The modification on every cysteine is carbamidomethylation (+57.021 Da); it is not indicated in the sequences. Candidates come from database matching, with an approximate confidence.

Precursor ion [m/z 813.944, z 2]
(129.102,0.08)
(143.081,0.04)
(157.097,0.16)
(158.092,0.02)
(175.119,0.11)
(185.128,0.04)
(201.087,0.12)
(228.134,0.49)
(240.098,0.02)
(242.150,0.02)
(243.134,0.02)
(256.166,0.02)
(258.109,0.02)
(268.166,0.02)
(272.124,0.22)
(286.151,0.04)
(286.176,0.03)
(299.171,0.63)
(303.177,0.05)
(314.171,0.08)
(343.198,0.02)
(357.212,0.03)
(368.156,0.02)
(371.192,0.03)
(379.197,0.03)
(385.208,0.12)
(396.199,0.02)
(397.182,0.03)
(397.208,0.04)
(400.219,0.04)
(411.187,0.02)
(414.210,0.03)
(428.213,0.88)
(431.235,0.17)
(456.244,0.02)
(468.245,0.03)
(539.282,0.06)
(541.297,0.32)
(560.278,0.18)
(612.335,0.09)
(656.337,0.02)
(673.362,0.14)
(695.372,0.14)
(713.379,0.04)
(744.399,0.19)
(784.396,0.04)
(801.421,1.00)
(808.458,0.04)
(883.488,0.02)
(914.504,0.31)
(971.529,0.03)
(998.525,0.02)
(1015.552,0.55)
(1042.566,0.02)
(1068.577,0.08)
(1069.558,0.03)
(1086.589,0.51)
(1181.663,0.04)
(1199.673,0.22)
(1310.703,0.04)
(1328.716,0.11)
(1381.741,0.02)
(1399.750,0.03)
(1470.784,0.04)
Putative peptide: [Carbamyl]-LAAELATLGALEQQR
Match confidence: 99%
Modified residues: carbamylation on the N-terminus
Calculated monoisotopic mass: 1625.8737 Da
Bond coverage: 14 of 14
Source protein: Protein FAM98C (FAM98C, Q17RN3)
Species: Homo sapiens
Observed mass: 1625.873 Da
Assigned peaks:
- 175.119: y1 +R
- 303.177: y2 +Q
- 431.235: y3 +Q
- 560.278: y4 +E
- 673.362: y5 +L
- 744.399: y6 +A
- 801.421: y7 +G
- 914.504: y8 +L
- 1015.552: y9 +T
- 1086.589: y10 +A
- 1199.673: y11 +L
- 1328.716: y12 +E
- 1399.750: y13 +A
- 1470.784: y14 +A
- 157.097: b1 +[Carbamyl]-L
- 228.134: b2 +A
- 299.171: b3 +A
- 428.213: b4 +E
- 541.297: b5 +L
- 612.335: b6 +A
- 713.379: b7 +T
- 883.488: b9 +LG
- 158.092: y1-NH3
- 286.151: y2-NH3
- 414.210: y3-NH3
- 656.337: y5-NH3
- 784.396: y7-NH3
- 998.525: y9-NH3
- 1068.577: y10-H2O
- 1069.558: y10-NH3
- 1181.663: y11-H2O
- 1310.703: y12-H2O
- 1381.741: y13-H2O
- 695.372: b7-H2O
- 808.458: b8-H2O
- 129.102: a1
- 400.219: a4
- 143.081: AA internal
- 185.128: LA internal
- 201.087: AE internal
- 240.098: EQ-H2O internal
- 242.150: LGA internal
- 243.134: EL internal
- 258.109: EQ internal
- 268.166: LAT-H2O internal
- 272.124: AAE internal
- 286.176: LAT internal
- 314.171: AEL internal
- 343.198: ATLG internal
- 371.192: LEQ internal
- 385.208: AAEL internal

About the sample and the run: The sample is from Homo sapiens. Sample details: clinical group: histologically normal; time: adult; material: CD4+ T cells; extract: basic reversed-phase peptide fractionation; method: basic reversed-phase fractionation, LTQ Orbitrap Elite; fraction: 20. Enzyme: trypsin. Dissociation method: HCD.